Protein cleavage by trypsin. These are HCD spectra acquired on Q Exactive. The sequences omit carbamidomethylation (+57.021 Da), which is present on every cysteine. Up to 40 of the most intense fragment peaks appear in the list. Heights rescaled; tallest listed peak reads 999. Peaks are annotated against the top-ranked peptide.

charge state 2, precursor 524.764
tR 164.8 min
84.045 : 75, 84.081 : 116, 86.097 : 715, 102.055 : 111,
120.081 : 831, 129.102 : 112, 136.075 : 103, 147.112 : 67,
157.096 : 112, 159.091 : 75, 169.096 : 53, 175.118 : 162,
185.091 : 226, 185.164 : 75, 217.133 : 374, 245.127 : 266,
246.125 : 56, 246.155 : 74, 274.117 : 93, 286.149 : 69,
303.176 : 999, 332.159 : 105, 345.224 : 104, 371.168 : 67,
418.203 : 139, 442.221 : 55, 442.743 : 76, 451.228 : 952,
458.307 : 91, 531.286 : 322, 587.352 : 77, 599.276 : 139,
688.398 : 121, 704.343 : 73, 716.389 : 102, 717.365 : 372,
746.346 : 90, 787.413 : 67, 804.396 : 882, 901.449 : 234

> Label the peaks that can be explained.
y1 +R = 175.12, y2 +Q = 303.18, y3 +D = 418.20, y4 +L = 531.29, y5 +W = 717.37, y6 +S = 804.40, y7 +P = 901.45, y7++ = 451.23, b2 +FP = 245.13, b3 +S = 332.16, b6 +WLD = 746.35, y2-NH3 = 286.15, y7-H2O++ = 442.22, a2 = 217.13, int PS-CO = 157.10, int PS = 185.09, int SW = 274.12, int PSW = 371.17, int PSWLD = 599.28, imm Q-NH3 = 84.05, imm L/I = 86.10, imm F = 120.08, imm W = 159.09

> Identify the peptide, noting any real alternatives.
{"FPSWLDQR": "secure"}

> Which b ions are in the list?
b2, b3 and b6.

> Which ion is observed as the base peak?
The peak at m/z 303.176 is the ion y2, which here means the last 2 residues (QR), charge 1+.